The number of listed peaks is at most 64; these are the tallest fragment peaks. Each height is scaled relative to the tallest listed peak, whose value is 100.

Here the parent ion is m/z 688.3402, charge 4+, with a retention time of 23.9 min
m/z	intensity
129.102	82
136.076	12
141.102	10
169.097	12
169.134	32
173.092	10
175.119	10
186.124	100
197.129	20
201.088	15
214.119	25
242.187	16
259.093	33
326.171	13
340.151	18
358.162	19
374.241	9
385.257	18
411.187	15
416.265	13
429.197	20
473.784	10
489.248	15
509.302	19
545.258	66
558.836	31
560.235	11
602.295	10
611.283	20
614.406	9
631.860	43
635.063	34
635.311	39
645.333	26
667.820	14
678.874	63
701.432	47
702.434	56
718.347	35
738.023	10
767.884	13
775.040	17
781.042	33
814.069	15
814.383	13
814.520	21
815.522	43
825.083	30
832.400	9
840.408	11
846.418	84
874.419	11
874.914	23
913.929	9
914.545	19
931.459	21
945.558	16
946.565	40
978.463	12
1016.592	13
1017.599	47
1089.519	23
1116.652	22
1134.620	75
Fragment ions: {"186.124": "a2", "846.418": "y24³⁺", "635.311": "y24⁴⁺ isotope", "718.347": "y14²⁺", "635.063": "y24⁴⁺", "781.042": "y22³⁺", "645.333": "y7", "214.119": "b2", "611.283": "y12²⁺", "358.162": "internal IED", "340.151": "internal IED-H2O", "489.248": "y10²⁺", "814.069": "y23³⁺", "667.820": "y13²⁺", "326.171": "internal PVE", "767.884": "y15²⁺", "416.265": "y4", "136.076": "Y immonium", "978.463": "y18²⁺", "175.119": "y1", "738.023": "y21³⁺", "832.400": "y16²⁺", "913.929": "y17²⁺"}
Peptide call: NVPVEAGKEYEVTIEDM(ox)GKGGDGIAR
Certainty: almost certain
Runners-up: -
Elemental formula: C116H188N32O43S
Monoisotopic mass: 2749.3229 Da
Mass error: +3.2 ppm
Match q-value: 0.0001
Taxon: Methanococcus maripaludis
Measured neutral mass: 2749.332 Da
Order not shown by the fragments: N1-V2, A6-K8, E15-D16, M17-K19, G20-D22, G23-A25

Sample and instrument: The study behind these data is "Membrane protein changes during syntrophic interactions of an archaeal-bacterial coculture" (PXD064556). Organisms in this study: Nitratidesulfovibrio vulgaris str. Hildenborough and Methanococcus maripaludis S2. Sample details: treatment: monoculture; material: whole cells; medium: CCMA medium, anaerobic, 37 °C; time: stationary phase. Digestion: trypsin. The fragmentation method was HCD, and the measurements were made on Orbitrap Exploris 480.